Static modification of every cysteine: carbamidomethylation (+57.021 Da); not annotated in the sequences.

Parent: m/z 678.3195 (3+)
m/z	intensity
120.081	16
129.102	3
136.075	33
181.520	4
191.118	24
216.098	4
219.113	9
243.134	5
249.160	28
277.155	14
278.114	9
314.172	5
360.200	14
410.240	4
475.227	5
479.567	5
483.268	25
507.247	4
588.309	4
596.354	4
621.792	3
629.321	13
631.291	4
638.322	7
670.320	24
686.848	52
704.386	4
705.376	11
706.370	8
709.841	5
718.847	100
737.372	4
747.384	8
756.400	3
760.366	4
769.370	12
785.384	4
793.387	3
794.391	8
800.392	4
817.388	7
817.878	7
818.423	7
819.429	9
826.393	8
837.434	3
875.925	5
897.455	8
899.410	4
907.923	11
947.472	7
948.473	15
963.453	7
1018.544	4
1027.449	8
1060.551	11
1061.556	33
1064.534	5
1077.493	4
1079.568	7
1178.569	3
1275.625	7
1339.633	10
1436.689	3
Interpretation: AFYNTPPSKYEM(ox)IDQGR
Reliability: confident
Modified residues: oxidation on M12 | Chemical formula: C90H133N23O29S | Mass error: +0.3 ppm | Matched intensity: 60% | Backbone bonds with an ion: 10 of 16 | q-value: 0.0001 | Protein: Photosynthetic NDH subunit of subcomplex B 2, chloroplastic (KIW84_032995, A0A9D4XZ08) | Taxon: Pisum sativum | Precursor neutral mass: 2031.937 Da | Residues the ladder does not order: A1-F2, S8-K9, Y10-M12, Q15-R17
Fragment matches: 120.081: imm F; 136.075: imm Y; 191.118: a2; 216.098: int(NT); 219.113: b2; 278.114: int(YN); 360.200: y3; 410.240: int(PPSK); 475.227: y4; 588.309: y5; 621.792: y10++; 638.322: y11-CH4SO++; 670.320: y11++; 686.848: y12-CH4SO++; 709.841: y12-H2O++; 718.847: y12++; 737.372: y13-CH4SO++; 760.366: y13-H2O++; 769.370: y13++; 794.391: y14-CH4SO++; 800.392: y7-CH4SO; 817.388: y14-H2O++; 817.878: y14-NH3++; 826.393: y14++; 875.925: y15-CH4SO++; 899.410: y15-NH3++; 907.923: y15++; 963.453: y8-CH4SO; 1027.449: y8; 1339.633: y11; 1436.689: y12

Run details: Sampled organism(s): Lathyrus oleraceus. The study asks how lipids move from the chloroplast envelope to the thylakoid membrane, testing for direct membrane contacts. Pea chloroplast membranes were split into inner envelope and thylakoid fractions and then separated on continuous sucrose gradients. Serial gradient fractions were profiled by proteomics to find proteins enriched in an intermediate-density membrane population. Recorded for this sample: material: chloroplast membrane fraction; extract: sucrose gradient membrane fraction, in-gel tryptic digest. Enzyme used for proteolysis: trypsin. The peptides were measured on Orbitrap Eclipse.